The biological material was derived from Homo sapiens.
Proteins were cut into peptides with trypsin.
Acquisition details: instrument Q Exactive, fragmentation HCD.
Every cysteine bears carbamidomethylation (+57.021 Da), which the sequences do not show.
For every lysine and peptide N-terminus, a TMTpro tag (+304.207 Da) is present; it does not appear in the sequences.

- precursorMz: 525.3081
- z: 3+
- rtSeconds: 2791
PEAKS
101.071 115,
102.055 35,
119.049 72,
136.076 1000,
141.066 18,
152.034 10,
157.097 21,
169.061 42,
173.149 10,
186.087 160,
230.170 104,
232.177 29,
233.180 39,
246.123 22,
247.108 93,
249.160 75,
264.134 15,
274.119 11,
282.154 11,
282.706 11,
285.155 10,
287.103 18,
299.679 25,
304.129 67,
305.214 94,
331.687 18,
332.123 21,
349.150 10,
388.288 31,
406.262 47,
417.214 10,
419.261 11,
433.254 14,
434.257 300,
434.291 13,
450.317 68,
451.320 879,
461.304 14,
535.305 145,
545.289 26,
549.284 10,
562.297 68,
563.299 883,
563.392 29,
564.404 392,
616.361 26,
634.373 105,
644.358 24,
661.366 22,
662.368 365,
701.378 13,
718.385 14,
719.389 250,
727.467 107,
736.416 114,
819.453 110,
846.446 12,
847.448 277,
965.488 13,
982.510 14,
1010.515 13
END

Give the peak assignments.
y1 451.320
y2 564.404
y2++ 282.706
y3 727.467
b1 434.257
b2 563.299
b3 662.368
b4 719.389
b5 847.448
b6 1010.515
y1-NH3 434.291
b2-H2O 545.289
b3-H2O 644.358
b4-H2O 701.378
a1 406.262
a2 535.305
a3 634.373
a5 819.453
a6 982.510
int VG 157.097
int GQ 186.087
int VGQ 285.155
int GQY 349.150
imm(Q) 101.071
imm(E) 102.055
imm(Y) 136.076
intact tag 305.214

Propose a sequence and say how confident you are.
EEVGQYLK [99%]

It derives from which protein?
Putative peptidyl-tRNA hydrolase PTRHD1 (PTRHD1, Q6GMV3), residues 127 to 134.

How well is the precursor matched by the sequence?
The calculated m/z is 525.3076, so the error is +1.0 ppm.

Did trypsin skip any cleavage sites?
Missed cleavages: none.